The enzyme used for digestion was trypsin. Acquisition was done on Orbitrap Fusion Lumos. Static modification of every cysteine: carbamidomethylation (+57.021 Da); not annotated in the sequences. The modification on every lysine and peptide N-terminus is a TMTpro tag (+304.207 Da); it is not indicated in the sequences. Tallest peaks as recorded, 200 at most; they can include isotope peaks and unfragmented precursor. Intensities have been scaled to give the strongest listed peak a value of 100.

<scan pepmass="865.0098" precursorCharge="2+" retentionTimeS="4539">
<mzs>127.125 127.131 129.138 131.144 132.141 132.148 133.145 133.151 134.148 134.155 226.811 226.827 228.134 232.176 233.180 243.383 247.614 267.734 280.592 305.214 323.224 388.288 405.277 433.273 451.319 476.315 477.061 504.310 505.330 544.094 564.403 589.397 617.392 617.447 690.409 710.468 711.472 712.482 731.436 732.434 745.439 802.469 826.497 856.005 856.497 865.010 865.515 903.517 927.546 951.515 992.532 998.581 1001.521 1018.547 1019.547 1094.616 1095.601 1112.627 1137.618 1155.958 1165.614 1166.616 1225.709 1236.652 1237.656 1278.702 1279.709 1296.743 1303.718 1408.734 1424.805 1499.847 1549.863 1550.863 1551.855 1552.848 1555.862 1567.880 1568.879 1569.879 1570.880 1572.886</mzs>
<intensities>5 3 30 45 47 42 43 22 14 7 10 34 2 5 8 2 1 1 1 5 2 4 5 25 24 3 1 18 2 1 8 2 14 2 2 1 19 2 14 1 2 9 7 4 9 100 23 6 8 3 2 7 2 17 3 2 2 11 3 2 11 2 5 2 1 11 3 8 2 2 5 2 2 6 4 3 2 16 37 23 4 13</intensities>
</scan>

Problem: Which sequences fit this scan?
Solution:
- QALNATDFLK (99%)

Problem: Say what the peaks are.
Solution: 127.125 -> tag reporter | 127.131 -> tag reporter | 129.138 -> tag reporter | 131.144 -> tag reporter | 132.141 -> tag reporter | 132.148 -> tag reporter | 133.145 -> tag reporter | 133.151 -> tag reporter | 134.148 -> tag reporter | 134.155 -> tag reporter | 228.134 -> int LN | 305.214 -> intact tag | 405.277 -> a1 | 433.273 -> b1 | 451.319 -> y1 | 476.315 -> a2 | 504.310 -> b2 | 564.403 -> y2 | 589.397 -> a3 | 617.392 -> b3 | 711.472 -> y3 | 731.436 -> b4 | 732.434 -> b4 isotope | 802.469 -> b5 | 826.497 -> y4 | 856.005 -> precursor-H2O 2+ | 856.497 -> precursor-NH3 2+ | 865.010 -> precursor 2+ | 865.515 -> precursor 2+ isotope | 903.517 -> b6 | 927.546 -> y5 | 998.581 -> y6 | 1001.521 -> b7-NH3 | 1018.547 -> b7 | 1019.547 -> b7 isotope | 1094.616 -> y7-H2O | 1095.601 -> y7-NH3 | 1112.627 -> y7 | 1137.618 -> a8 | 1165.614 -> b8 | 1166.616 -> b8 isotope | 1225.709 -> y8 | 1278.702 -> b9 | 1279.709 -> b9 isotope | 1296.743 -> y9

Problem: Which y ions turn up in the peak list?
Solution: y1, y2, y3, y4, y5, y6, y7, y8 and y9.

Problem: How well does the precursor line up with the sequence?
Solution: A theoretical m/z of 865.0106 puts the error at -1.0 ppm.

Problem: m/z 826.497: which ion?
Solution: m/z 826.497, ion y4, the last 4 residues (DFLK), charge 1+.